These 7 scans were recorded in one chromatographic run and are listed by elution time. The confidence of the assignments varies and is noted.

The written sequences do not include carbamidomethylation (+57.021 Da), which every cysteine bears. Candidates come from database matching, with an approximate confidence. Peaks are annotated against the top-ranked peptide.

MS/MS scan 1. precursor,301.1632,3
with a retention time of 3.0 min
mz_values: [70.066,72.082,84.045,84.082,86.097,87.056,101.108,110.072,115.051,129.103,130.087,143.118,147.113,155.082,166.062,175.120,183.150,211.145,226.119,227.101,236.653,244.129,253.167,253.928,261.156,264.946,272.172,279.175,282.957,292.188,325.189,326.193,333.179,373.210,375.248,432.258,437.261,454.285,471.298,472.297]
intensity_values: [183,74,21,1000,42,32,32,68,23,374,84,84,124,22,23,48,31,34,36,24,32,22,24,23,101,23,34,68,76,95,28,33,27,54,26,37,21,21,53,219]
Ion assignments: y1 +R at 175.120; y5^2+ at 333.179; P immonium at 70.066; V immonium at 72.082; Q-NH3 immonium at 84.045; H immonium at 110.072
Top hit: VHPQQHR [weak]

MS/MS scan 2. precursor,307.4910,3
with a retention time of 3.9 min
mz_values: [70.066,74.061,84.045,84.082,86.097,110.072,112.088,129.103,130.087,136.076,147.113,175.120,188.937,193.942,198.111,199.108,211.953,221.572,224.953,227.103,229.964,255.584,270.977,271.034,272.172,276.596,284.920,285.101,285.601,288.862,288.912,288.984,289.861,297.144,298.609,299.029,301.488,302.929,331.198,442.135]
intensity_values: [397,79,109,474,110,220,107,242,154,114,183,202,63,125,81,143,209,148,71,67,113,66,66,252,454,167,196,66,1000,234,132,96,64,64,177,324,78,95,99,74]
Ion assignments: y1 +K at 147.113; y1^2+ at 74.061; y3^2+ +SY at 199.108; y1-H2O at 129.103; y1-NH3 at 130.087; b5-H2O^2+ at 297.144; prec-H2O^3+ at 301.488; E-H2O immonium at 84.045; K-NH3 immonium at 84.082; H immonium at 110.072; R-NH3 immonium at 112.088; Y immonium at 136.076
Top hit: REHTSYK [weak]

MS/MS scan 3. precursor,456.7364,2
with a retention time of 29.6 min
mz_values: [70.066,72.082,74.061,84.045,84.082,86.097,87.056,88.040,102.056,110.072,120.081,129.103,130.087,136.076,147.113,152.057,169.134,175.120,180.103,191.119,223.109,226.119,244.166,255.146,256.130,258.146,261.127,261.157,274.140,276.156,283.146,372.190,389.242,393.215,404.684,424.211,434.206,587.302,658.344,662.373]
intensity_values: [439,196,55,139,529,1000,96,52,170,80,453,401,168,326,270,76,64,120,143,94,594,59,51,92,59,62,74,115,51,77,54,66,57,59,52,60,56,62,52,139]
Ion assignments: y1 +K at 147.113; y2 +E at 276.156; y3 +I at 389.242; y6 +SSV at 662.373; y1-H2O at 129.103; y1-NH3 at 130.087; y2-H2O at 258.146; a2 at 223.109; SSV-H2O internal at 256.130; SSV internal at 274.140; V immonium at 72.082; E-H2O immonium at 84.045; K-NH3 immonium at 84.082; L/I immonium at 86.097; E immonium at 102.056; Y immonium at 136.076
Top hit: SYSSVIEK [very strong]

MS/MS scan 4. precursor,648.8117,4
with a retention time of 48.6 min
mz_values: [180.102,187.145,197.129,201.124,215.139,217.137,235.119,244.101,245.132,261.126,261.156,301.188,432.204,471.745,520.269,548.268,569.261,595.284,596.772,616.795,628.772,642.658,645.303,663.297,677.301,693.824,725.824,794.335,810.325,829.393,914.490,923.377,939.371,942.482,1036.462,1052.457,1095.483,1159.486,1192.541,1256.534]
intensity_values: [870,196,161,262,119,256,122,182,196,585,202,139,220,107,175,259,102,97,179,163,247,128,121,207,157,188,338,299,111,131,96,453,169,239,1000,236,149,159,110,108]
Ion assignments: y3 +PCR at 432.204; y4 +H at 569.261; y9 at 1159.486; y10 +P at 1256.534; y10^2+ at 628.772; y11^2+ +P at 677.301; y12^2+ +P at 725.824; b2 +TV at 201.124; y9-CH4SO at 1095.483; y10-CH4SO at 1192.541; y10-CH4SO^2+ at 596.772; y11-CH4SO^2+ at 645.303; y12-CH4SO^2+ at 693.824
Top hit: TVTIENHPHLPPPPM(+15.99)CSVHPCR [strong]
Probably co-isolated: LM(+15.99)IEMDGTENK, 2+, precursor 648.79. Ions: b2 at 261.126; y2 at 261.156; y5 at 548.268; y6 at 663.297; y7 at 794.335; y8 at 923.377; y9 at 1036.462

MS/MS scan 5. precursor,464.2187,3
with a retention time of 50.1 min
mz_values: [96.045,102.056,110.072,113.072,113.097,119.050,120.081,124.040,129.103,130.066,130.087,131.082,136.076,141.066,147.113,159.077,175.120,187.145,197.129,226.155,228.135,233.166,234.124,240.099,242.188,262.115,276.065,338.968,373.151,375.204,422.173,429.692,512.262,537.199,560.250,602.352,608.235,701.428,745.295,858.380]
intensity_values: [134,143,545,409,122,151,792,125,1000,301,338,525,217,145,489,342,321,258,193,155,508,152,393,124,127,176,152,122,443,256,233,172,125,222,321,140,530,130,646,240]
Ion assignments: y1 +K at 147.113; y3 +CD at 422.173; y4 +D at 537.199; y5 +A at 608.235; y6 +H at 745.295; y6^2+ at 373.151; y7 +L at 858.380; y7^2+ at 429.692; y9^2+ +NF at 560.250; b2 +GT at 159.077; y1-H2O at 129.103; y1-NH3 at 130.087; b2-H2O at 141.066; a2 at 131.082; IN internal at 228.135; DC internal at 276.065; INF internal at 375.204; NFLH internal at 512.262; H immonium at 110.072; F immonium at 120.081
Top hit: GTINFLHADCDK [very strong]

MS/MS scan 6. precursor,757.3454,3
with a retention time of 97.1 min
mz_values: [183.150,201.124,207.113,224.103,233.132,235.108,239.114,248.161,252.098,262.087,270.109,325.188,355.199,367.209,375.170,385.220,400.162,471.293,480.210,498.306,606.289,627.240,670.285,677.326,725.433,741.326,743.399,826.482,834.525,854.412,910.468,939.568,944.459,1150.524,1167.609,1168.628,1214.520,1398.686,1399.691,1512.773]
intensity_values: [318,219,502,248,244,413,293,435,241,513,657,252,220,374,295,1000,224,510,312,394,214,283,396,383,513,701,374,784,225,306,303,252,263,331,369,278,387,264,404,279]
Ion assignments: y5 at 670.285; y6 +A at 741.326; y7 +L at 854.412; y10 +AEC at 1214.520; y4-NH3^2+ at 270.109; y5-CH4SO at 606.289; y6-CH4SO at 677.326; y10-CH4SO at 1150.524
Top hit: GSGTQLFDHIAECLANFM(+15.99)DK [weak]
Probably co-isolated: DGPLNM(+15.99)ILDDGGDLTNLIHTK, 3+, precursor 756.71. Ions: y2 at 248.161; y3 at 385.220; y4 at 498.306; y6 at 725.433; y7 at 826.482; y8 at 939.568; y11 at 1168.628; y13 at 1398.686

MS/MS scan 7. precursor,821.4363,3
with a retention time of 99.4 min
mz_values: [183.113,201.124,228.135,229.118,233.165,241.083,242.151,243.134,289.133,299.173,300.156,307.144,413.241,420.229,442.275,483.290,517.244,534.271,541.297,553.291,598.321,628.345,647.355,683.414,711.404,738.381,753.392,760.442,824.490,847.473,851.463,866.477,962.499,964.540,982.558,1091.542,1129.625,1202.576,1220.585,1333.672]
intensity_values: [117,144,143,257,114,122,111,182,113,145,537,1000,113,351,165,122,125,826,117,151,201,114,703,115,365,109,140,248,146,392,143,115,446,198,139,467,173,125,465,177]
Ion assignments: y2 +CK at 307.144; y3 +I at 420.229; y4 +N at 534.271; y5 +L at 647.355; y6 +L at 760.442; y7 +S at 847.473; y8 +D at 962.499; y9 +E at 1091.542; y10 +E at 1220.585; y11 +L at 1333.672; b2 +LD at 229.118; b3 +A at 300.156; b4 +L at 413.241; b5 +Q at 541.297; b6 +G at 598.321; b7 +I at 711.404; b8 +L at 824.490; b10 +SA at 982.558; b11 +F at 1129.625; y2-H2O at 289.133; y4-NH3 at 517.244; y10-H2O at 1202.576; b10-H2O at 964.540; a2 at 201.124; a7 at 683.414; LN internal at 228.135; LQ internal at 242.151; LE internal at 243.134; LQG internal at 299.173
Top hit: LDALQGILSAFLEEDSLLNICK [very strong]

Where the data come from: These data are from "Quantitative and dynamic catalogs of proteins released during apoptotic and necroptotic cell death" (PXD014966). Sample from Homo sapiens. Urea denaturation and sonication, DTT reduction, iodoacetamide alkylation, LysC/trypsin overnight digestion, C18 StageTip cleanup; label-free LC-MS/MS on Orbitrap instruments. Recorded for this sample: time: 3 h; method: label-free. Proteins were cut into peptides with trypsin. The fragmentation method was HCD.